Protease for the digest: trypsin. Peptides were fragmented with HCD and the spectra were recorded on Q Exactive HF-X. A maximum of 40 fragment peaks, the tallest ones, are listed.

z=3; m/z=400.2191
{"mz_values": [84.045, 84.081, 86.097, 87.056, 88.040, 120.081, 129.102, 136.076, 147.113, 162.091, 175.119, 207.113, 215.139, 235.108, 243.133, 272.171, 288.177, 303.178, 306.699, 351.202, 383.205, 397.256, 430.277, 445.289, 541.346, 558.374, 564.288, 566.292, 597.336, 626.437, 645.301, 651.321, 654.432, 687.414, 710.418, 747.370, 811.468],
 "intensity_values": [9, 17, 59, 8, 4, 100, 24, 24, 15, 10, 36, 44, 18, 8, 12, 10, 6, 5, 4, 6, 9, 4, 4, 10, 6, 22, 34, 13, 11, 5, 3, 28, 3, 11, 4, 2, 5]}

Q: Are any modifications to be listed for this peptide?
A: No reportable modification.

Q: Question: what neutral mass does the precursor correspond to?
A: 1197.635 Da = 3 × (m/z − 1.00728).

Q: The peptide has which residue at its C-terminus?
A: It is lysine (K).

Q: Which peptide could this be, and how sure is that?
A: NSSVTLAEHLK 0.99

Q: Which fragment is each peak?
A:
| m/z | ion |
|---|---|
| 147.113 | y1 +K |
| 397.256 | y3 +HL |
| 597.336 | y5 +AE |
| 710.418 | y6 +L |
| 811.468 | y7 +T |
| 129.102 | y1-H2O |
| 87.056 | a1 |
| 84.045 | imm E-H2O |
| 84.081 | imm K-NH3 |
| 86.097 | imm L/I |

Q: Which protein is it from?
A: Uveal autoantigen with coiled-coil domains and ankyrin repeats (Uaca, Q8CGB3), residues 1163 to 1173.

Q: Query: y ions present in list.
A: y1, y3, y5, y6 and y7.